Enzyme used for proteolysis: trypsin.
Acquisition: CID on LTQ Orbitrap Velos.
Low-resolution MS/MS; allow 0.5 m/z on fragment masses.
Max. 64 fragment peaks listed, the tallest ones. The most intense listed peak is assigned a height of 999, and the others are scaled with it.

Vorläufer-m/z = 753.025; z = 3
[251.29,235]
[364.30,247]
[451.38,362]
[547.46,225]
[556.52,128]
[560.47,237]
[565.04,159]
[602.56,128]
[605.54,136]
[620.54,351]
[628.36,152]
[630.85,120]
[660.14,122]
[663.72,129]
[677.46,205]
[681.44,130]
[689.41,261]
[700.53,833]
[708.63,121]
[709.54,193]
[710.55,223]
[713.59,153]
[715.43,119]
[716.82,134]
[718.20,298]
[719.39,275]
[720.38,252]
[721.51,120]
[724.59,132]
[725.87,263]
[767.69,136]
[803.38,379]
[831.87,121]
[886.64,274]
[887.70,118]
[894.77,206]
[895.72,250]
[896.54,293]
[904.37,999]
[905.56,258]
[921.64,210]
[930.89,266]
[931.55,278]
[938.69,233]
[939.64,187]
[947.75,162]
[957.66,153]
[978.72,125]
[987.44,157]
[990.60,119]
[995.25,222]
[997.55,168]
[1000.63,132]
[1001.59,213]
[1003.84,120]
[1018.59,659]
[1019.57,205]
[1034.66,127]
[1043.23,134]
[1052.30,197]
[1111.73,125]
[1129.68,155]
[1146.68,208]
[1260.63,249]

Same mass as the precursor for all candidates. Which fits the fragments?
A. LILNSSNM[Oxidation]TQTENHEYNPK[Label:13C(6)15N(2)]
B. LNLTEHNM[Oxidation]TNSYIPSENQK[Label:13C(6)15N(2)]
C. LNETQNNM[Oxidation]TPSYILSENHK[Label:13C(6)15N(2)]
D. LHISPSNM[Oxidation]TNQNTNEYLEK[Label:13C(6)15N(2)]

Final answer: D, LHISPSNM[Oxidation]TNQNTNEYLEK[Label:13C(6)15N(2)].

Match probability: 0.99
Peak labels:
251.29  b2+
364.30  b3+
451.38  b4+
547.46  b10-H2O++
556.52  b10++
560.47  y4+
620.54  b11++
630.85  y10++
677.46  b12++
681.44  y11++
689.41  y5+
803.38  y6+
896.54  b8+
904.37  y15++ or y7+
930.89  b16++
947.75  y16++
978.72  b17-H2O++
987.44  b17++
997.55  b9+
1001.59  y8-NH3+
1018.59  y8+
1019.57  y8+ isotope
1043.23  b18-H2O++
1052.30  b18++
1111.73  b10+
1146.68  y9+
1260.63  y10+